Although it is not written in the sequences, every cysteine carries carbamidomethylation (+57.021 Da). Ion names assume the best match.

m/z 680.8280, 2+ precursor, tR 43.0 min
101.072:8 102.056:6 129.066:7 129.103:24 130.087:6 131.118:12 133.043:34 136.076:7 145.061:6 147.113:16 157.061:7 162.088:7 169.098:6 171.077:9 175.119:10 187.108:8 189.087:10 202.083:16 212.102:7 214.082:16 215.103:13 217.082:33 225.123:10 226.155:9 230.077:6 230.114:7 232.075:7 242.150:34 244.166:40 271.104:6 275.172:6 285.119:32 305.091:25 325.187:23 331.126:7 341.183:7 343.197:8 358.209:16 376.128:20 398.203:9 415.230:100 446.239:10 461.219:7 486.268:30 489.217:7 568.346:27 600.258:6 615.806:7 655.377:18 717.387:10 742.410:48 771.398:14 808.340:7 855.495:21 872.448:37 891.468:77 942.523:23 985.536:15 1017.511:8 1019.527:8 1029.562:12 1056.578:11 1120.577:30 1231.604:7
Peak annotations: 129.103 = y1-H2O, 130.087 = y1-NH3, 147.113 = y1, 189.087 = a2, 217.082 = b2, 226.155 = y2-H2O, 244.166 = y2, 325.187 = internal-PLN, 331.126 = b3, 341.183 = y3-NH3, 358.209 = y3, 568.346 = y5, 600.258 = b6-H2O, 655.377 = y6, 742.410 = y7, 855.495 = y8, 942.523 = y9, 1029.562 = y10
Ranking:
1. TDNSSLSSPLNPK picked at isotope +1 (confidence 70%)
2. TDN[+0.9840]SSLSSPLNPK (confidence 15%)
The extra dalton could be deamidation or an isotope peak.
From protein: Tyrosine-protein kinase BAZ1B (BAZ1B, Q9UIG0); Protein positions: 323-335; Organism: Homo sapiens; Observed mass: 1359.641 Da (M+1 peak)

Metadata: The biological material was derived from Homo sapiens. Sample conditions: material: erythroid cells differentiated from umbilical cord blood; fraction: SCX fraction 2; method: label-free, Q Exactive. Digestion protease: trypsin. Fragmentation by HCD.